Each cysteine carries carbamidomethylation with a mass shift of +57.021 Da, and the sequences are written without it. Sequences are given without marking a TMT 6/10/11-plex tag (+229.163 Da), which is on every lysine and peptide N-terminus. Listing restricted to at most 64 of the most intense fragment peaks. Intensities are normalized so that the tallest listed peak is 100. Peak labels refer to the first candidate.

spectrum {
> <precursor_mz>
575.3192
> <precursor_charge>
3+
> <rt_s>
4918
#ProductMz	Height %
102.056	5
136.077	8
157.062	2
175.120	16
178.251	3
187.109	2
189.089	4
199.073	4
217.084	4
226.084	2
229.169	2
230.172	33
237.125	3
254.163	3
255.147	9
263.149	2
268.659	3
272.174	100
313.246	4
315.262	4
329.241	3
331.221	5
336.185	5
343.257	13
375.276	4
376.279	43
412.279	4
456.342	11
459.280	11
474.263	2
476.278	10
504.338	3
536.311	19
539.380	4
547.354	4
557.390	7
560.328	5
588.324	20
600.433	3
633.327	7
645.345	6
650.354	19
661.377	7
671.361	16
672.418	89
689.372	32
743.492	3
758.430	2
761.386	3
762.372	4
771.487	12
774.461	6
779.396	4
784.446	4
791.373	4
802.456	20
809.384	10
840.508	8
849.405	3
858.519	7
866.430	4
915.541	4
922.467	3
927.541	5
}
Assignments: 376.28 -> y1; 536.31 -> y2; 268.66 -> y2^2; 650.35 -> y3; 779.40 -> y4; 866.43 -> y5; 343.26 -> b1; 456.34 -> b2; 557.39 -> b3; 672.42 -> b4; 771.49 -> b5; 858.52 -> b6; 633.33 -> y3-17; 761.39 -> y4-18; 762.37 -> y4-17; 849.41 -> y5-17; 539.38 -> b3-18; 840.51 -> b6-18; 927.54 -> b7-18; 315.26 -> a1; 743.49 -> a5; 187.11 -> int(VS); 189.09 -> int(TD-28); 199.07 -> int(TD-18); 217.08 -> int(TD); 102.06 -> immonium E; 230.17 -> tag ion
Putative peptide: LLTDVSSENCK
Reliability: 99%
Modifications: only the fixed ones
Molecular formula: C67[13C]8H128N16[15N]2O25S
Calculated mass: 1722.9228 Da
Mass error: +7.5 ppm
Matched intensity: 48%
Backbone bonds with an ion: 10 of 10
Protein: Type I-B CRISPR-associated protein Cas8b/Csh1 (Dhaf_3939, B8FSG5)
Residues: 26-36
Species: Desulfitobacterium hafniense
Residues the ladder does not order: none
Further peaks fit a co-eluting peptide: TQETLLGTYTDPR, 3+, precursor 575.31. Ions: 175.12 -> y1; 272.17 -> y2; 459.28 -> b2; 588.32 -> b3; 689.37 -> b4; 802.46 -> b5; 809.38 -> y7; 915.54 -> b6; 922.47 -> y8

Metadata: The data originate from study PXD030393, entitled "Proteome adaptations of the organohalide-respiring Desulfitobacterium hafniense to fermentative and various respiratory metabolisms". Source species: Desulfitobacterium hafniense DCB-2. Proteolysis: trypsin. Spectra were acquired by HCD fragmentation; the instrument was Orbitrap Fusion Lumos.